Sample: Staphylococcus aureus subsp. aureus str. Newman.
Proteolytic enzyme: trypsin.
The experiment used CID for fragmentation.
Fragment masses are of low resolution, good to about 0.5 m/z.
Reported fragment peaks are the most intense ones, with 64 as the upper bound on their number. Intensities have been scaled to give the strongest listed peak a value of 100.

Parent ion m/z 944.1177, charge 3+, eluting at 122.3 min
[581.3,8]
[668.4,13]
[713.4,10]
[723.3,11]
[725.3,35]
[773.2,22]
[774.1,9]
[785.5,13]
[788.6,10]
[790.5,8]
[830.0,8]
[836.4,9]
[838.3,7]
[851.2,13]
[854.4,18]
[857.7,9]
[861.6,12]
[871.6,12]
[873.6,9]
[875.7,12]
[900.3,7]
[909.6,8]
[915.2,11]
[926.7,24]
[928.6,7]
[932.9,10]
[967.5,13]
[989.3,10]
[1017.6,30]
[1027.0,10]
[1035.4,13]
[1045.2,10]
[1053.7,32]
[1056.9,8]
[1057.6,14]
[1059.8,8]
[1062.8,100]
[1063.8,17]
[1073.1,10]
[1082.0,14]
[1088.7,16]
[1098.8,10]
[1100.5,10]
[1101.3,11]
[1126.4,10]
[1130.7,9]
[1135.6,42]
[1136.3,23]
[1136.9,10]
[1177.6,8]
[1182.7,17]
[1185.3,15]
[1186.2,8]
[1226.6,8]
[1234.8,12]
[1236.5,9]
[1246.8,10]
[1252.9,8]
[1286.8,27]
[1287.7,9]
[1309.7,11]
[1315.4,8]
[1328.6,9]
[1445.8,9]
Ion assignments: 581.3 y4; 668.4 y5; 713.4 b6; 725.3 y6; 773.2 y13 2+; 785.5 b14 2+; 836.4 y7-H2O; 851.2 b15 2+; 854.4 y7; 967.5 y8; 989.3 b17 2+; 1053.7 b18 2+; 1059.8 y18 2+; 1073.1 b19-H2O 2+; 1082.0 b19 2+; 1130.7 y9; 1252.9 y21 2+; 1286.8 b11; 1287.7 b11 iso1; 1328.6 b23 2+
Possible peptides:
1. (+57.02)-GVLETRPELSFPADMYLEGSDQYR (60%)
Observed mass: 2829.331 Da